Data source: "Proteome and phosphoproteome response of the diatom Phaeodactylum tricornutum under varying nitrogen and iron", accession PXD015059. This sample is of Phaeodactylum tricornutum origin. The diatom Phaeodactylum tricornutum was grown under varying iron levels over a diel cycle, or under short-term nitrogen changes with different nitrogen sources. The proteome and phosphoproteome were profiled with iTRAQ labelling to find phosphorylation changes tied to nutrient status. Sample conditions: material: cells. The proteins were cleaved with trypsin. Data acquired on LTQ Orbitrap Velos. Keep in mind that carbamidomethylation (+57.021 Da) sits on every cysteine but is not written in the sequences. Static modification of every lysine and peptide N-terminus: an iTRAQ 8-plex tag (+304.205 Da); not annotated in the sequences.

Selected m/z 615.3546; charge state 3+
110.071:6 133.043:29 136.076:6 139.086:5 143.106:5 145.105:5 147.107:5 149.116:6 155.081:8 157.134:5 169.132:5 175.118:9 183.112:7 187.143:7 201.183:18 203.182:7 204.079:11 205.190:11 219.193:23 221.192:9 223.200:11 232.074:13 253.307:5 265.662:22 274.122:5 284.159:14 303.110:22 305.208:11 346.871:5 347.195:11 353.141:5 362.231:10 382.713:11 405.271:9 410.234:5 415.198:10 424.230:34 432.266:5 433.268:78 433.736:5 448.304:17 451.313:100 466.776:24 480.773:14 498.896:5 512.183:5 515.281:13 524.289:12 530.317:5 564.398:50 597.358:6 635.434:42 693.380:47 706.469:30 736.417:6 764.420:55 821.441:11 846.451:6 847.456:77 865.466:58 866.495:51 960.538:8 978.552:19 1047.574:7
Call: GAPYATICAAIK
Estimated probability: 0.99
Theoretical neutral mass: 1843.0487 Da
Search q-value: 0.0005
Order not shown by the fragments: none
Marked peaks: 133.043 imm(C(cam)) | 136.076 imm(Y) | 204.079 internal-CA-CO | 232.074 internal-CA | 274.122 internal-IC | 303.110 internal-CAA | 305.208 cleaved tag | 362.231 b1 | 405.271 a2 | 433.268 b2 | 451.313 y1 | 530.317 b3 | 564.398 y2 | 635.434 y3 | 693.380 b4 | 706.469 y4 | 764.420 b5 | 847.456 b6-H2O | 865.466 b6 | 866.495 y5 | 960.538 b7-H2O | 978.552 b7